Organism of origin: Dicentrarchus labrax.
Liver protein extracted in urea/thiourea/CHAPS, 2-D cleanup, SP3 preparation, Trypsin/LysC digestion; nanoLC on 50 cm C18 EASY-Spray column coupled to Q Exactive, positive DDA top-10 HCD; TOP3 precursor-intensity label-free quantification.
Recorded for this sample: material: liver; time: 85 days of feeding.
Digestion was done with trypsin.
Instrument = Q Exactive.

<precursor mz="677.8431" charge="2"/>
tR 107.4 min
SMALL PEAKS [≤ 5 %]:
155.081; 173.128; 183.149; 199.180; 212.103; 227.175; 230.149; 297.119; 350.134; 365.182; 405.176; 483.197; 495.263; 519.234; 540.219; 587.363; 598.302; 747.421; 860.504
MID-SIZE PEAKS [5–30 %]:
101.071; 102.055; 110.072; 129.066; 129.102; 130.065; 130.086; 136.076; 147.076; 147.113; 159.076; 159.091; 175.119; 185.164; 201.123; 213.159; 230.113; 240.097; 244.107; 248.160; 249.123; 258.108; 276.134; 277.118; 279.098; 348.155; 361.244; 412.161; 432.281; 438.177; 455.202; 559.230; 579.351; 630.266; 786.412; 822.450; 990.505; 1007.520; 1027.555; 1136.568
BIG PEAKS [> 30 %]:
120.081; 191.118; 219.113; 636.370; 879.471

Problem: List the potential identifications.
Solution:
1) AFEQGWGFALTK | near certain

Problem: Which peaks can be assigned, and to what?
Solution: {"147.113": "y1", "248.160": "y2", "361.244": "y3", "432.281": "y4", "579.351": "y5", "636.370": "y6", "822.450": "y7", "879.471": "y8", "1007.520": "y9", "1136.568": "y10", "219.113": "b2", "348.155": "b3", "129.102": "y1-H2O", "130.086": "y1-NH3", "230.149": "y2-H2O", "990.505": "y9-NH3", "495.263": "y9-H2O(2+)", "191.118": "a2", "230.113": "EQ-CO internal", "240.097": "EQ-H2O internal", "244.107": "GW internal", "249.123": "FE-CO internal", "258.108": "EQ internal", "276.134": "GFA internal", "277.118": "FE internal", "405.176": "FEQ internal", "101.071": "Imm-Q", "102.055": "Imm-E", "120.081": "Imm-F", "159.091": "Imm-W"}

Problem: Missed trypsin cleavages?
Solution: Count: 0.

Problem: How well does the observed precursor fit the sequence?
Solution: The error is -0.1 ppm, given a calculated m/z of 677.8431.

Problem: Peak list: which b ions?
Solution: b2 and b3.